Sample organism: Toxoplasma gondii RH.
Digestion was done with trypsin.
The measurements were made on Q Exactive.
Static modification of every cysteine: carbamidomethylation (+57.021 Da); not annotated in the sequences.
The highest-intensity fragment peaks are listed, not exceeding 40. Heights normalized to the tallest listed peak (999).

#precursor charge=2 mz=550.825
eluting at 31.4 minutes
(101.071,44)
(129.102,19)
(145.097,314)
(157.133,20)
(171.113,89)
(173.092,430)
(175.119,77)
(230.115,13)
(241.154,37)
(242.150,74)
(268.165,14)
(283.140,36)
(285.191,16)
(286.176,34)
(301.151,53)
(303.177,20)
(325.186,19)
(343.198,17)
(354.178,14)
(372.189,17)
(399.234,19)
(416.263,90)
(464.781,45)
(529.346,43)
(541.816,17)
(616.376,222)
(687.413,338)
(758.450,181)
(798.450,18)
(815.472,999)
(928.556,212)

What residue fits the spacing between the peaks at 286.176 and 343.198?
The residue matching the gap of 57.022 is glycine (G), residue mass 57.021.

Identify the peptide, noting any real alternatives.
1. TAIGAASLLQR (99%)

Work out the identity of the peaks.
101.071 = Imm-Q, 145.097 = a2, 171.113 = int(IG), 173.092 = b2, 175.119 = y1, 230.115 = int(AAS), 242.150 = int(LQ), 268.165 = b3-H2O, 286.176 = b3, 303.177 = y2, 325.186 = b4-H2O, 343.198 = b4, 399.234 = y3-NH3, 416.263 = y3, 464.781 = y9++, 529.346 = y4, 541.816 = precursor-H2O++, 616.376 = y5, 687.413 = y6, 758.450 = y7, 798.450 = y8-NH3, 815.472 = y8, 928.556 = y9

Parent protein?
Alba 2 (BN1205_071020, B9PQI5), residues 77 to 87.

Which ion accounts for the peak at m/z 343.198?
What appears at m/z 343.198 is b4, namely the first 4 residues (TAIG), charge 1+.

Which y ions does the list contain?
y1, y2, y3, y4, y5, y6, y7, y8 and y9.